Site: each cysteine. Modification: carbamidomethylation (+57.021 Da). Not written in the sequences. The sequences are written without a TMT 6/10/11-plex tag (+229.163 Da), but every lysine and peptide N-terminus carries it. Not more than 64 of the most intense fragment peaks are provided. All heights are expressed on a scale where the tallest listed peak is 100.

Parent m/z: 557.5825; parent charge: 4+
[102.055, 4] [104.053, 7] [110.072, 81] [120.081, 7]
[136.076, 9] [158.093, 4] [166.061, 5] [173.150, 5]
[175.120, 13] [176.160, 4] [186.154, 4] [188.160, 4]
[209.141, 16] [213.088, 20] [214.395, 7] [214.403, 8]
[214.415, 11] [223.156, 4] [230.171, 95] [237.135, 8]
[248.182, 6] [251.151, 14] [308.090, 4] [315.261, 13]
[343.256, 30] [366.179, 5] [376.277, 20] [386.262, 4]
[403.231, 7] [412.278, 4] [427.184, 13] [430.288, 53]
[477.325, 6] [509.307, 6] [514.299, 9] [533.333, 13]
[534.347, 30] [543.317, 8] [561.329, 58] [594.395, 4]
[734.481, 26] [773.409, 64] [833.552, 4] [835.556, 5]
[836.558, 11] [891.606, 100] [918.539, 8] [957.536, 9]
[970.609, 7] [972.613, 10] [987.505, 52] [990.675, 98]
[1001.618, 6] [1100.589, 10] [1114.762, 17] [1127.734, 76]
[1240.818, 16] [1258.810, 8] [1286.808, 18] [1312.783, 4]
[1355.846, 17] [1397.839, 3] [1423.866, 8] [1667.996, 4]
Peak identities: imm M at 104.05, imm H at 110.07, internal HV-CO at 209.14, internal PD at 213.09, internal LH-CO at 223.16, whole tag at 230.17, internal HV at 237.14, internal LH at 251.15, a1 at 315.26, b1 at 343.26, internal DLH at 366.18, y1 at 376.28, b2-H2O at 412.28, internal PDVD at 427.18, b2 at 430.29, y2 at 477.33, a3 at 533.33, y3 at 534.35, b3-H2O at 543.32, b3 at 561.33, internal HVK at 594.40, b5 at 773.41, y4 at 891.61, b7 at 987.51, y5 at 990.68, b8 at 1100.59, y6 at 1127.73, y7 at 1240.82, y8 at 1355.85
Possible peptides:
#1 ISMPDVDLHVKGTK - almost certain, 99%
Modified residues: only the fixed ones
Calculated monoisotopic mass: 2226.3015 Da
Error: -0.3 ppm
Intensity explained: 78%
Bonds covered: 12 of 13
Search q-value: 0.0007
From protein: Neuroblast differentiation-associated protein AHNAK (AHNAK, Q09666)
Protein positions: 697-710

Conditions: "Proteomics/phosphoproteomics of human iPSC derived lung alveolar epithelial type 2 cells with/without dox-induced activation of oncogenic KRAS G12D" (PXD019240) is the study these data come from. The sample was obtained from Homo sapiens. Sample conditions: strain: iPSC line with NKX2-1 GFP and SFTPC tdTomato reporters; material: iPSC-derived alveolar epithelial type 2 cells; genotype: doxycycline-inducible KRAS G12D in AAVS1; extract: whole proteome; tmt mix: doxycycline vs vehicle. The peptides come from proteins digested with trypsin. Acquisition instrument: Q Exactive HF-X. These are deconvoluted peaks, so an ion of higher charge, the precursor included, can appear at its 1+ m/z.